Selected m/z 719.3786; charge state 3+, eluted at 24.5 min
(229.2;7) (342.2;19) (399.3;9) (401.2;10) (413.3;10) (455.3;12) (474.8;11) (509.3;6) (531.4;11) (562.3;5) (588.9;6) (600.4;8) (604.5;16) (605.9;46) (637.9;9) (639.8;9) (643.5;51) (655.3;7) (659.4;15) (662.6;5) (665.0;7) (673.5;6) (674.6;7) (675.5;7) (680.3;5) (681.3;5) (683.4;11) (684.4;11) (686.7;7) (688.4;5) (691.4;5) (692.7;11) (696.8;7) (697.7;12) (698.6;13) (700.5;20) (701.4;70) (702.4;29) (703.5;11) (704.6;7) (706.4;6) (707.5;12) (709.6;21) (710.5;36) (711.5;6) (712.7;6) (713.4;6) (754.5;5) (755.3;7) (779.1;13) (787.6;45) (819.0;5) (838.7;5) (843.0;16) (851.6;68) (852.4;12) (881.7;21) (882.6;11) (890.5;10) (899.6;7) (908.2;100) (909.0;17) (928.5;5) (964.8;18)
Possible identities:
* DLILQQQQQLGHGGPEAAPR 99%
Theoretical neutral mass: 2155.1134 Da
Bond coverage: 8 of 19
Order not shown by the fragments: D1-L2, G11-H12, G13-R20
Explained peaks:
908.2  y17++
851.6  y16++
643.5  y18+++
605.9  y17+++
787.6  y15++
342.2  b3
964.8  y18++
659.4  y13++
455.3  b4
531.4  y11++
474.8  y10++
229.2  b2
680.3  y7-NH3
754.5  y8

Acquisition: The specimen is from Equus caballus. The sample was digested using trypsin. The instrument in this experiment was Orbitrap Fusion. Fragment tolerance: 0.5 m/z.